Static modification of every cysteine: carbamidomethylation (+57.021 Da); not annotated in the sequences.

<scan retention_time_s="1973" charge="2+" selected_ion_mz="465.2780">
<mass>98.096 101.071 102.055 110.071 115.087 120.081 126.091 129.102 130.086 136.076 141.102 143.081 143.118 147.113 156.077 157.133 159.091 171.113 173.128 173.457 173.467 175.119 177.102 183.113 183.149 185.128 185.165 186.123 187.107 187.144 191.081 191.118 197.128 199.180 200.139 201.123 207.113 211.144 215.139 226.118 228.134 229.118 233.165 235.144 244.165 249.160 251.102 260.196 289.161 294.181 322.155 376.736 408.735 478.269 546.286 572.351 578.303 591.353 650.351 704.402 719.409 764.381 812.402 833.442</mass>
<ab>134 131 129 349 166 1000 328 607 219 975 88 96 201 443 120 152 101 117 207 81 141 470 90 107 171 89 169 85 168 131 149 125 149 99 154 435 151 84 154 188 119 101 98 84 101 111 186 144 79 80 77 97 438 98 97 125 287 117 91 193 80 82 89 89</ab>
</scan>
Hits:
1. LPQILM[+15.9949]AK (99%)
PTMs: oxidation on M6 | Theoretical neutral mass: 928.5416 Da | Intensity explained: 26% | Cleavages seen: 5 of 7 | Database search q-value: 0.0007 | Order taken from the database: L5-A7
What each peak is: {"101.071": "imm Q", "129.102": "y1-H2O", "130.086": "y1-NH3", "147.113": "y1", "183.149": "a2", "200.139": "y2-H2O", "201.123": "y2-NH3", "211.144": "b2", "376.736": "y7-CH4SO++", "408.735": "y7++", "478.269": "y4", "591.353": "y5", "719.409": "y6"}

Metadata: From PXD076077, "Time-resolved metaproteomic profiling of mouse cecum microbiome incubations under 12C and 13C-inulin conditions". Enzymatic digestion was performed using trypsin. Precursors were fragmented using HCD; instrument: Orbitrap Fusion.